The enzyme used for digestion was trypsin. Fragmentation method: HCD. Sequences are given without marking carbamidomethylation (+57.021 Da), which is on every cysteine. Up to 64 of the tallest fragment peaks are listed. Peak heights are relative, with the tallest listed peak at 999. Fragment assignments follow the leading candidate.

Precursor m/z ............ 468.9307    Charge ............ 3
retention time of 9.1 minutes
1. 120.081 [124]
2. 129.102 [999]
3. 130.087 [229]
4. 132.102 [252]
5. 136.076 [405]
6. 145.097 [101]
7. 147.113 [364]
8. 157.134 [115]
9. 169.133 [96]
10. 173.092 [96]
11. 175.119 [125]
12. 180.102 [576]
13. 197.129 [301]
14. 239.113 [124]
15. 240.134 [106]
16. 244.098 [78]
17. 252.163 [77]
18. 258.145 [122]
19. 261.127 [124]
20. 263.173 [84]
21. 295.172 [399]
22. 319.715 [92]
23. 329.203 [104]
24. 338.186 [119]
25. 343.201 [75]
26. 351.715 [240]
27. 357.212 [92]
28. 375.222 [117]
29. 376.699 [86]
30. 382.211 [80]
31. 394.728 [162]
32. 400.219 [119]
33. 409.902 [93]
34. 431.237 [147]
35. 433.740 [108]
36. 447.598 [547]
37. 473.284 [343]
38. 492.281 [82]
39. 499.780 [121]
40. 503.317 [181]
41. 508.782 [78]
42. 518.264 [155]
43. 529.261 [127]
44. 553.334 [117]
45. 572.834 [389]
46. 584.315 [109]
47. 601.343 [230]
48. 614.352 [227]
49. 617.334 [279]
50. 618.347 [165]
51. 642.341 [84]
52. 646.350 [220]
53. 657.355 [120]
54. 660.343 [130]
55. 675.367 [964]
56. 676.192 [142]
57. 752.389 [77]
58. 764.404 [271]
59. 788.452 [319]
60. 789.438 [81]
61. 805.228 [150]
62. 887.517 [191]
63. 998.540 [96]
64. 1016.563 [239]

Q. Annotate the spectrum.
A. y1-H2O at 129.102, y1-NH3 at 130.087, y1 at 147.113, b2-CH4SO at 197.129, y4^2 at 252.163, y2-H2O at 258.145, b2 at 261.127, y6^2 at 338.186, y3-H2O at 357.212, y3 at 375.222, y7^2 at 394.728, internal GDKV at 400.219, y11^3 at 431.237, prec-CH4SO^3 at 447.598, y9-H2O^2 at 499.780, y4 at 503.317, y9^2 at 508.782, b4 at 518.264, b5-CH4SO at 553.334, y10^2 at 572.834, y11-CH4SO^2 at 614.352, b5 at 617.334, y5 at 618.347, y11^2 at 646.350, y6-H2O at 657.355, y6 at 675.367, y7 at 788.452, y8 at 887.517, y9-H2O at 998.540, y9 at 1016.563

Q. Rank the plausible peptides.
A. LM(+15.99)KEVLGDKVEK (0.99)